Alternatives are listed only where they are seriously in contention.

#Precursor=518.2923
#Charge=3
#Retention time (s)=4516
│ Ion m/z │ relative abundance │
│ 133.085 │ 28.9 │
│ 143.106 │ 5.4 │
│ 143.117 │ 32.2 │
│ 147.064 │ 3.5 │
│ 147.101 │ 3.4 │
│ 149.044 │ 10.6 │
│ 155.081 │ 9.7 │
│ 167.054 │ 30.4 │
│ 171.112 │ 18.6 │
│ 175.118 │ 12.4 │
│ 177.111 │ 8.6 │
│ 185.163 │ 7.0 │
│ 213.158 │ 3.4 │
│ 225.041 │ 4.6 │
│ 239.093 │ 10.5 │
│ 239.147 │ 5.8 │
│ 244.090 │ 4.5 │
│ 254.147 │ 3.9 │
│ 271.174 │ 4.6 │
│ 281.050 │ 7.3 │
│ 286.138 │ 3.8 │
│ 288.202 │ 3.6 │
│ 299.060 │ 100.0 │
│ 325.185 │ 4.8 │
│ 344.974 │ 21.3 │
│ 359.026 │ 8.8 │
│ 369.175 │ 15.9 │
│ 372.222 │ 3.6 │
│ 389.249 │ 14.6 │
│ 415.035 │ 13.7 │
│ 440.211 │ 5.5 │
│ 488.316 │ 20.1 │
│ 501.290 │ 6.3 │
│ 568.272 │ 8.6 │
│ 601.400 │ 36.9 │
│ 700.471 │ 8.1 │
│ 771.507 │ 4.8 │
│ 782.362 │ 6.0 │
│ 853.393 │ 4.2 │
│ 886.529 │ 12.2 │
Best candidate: AVAGDPGVDAVLVTIR (prob. 0.99)
Chemical formula: C68H117N19O22
Bond coverage: 10 of 15
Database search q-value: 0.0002
Source protein: O-methyltransferase MdmC (mdmC, A0A0K2G8R7)
Location: 189-204
Measured neutral mass: 1551.855 Da
Order taken from the database: A1-V2, A3-G7
Peak assignments: y5 at 601.400, a2 at 143.117, y4 at 488.316, b2 at 171.112, internal DPGV at 369.175, y3 at 389.249, y1 at 175.118, y8 at 886.529, b7 at 568.272, y6 at 700.471, b9 at 782.362, internal PGVDA at 440.211, y7 at 771.507, y2-NH3 at 271.174, internal AGD at 244.090, b10 at 853.393, internal PGV at 254.147, internal VDA at 286.138, y2 at 288.202, y3-NH3 at 372.222

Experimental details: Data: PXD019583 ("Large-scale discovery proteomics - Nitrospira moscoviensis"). The biological material was derived from Nitrospira moscoviensis. Proteolysis: trypsin. These spectra were measured on Q Exactive.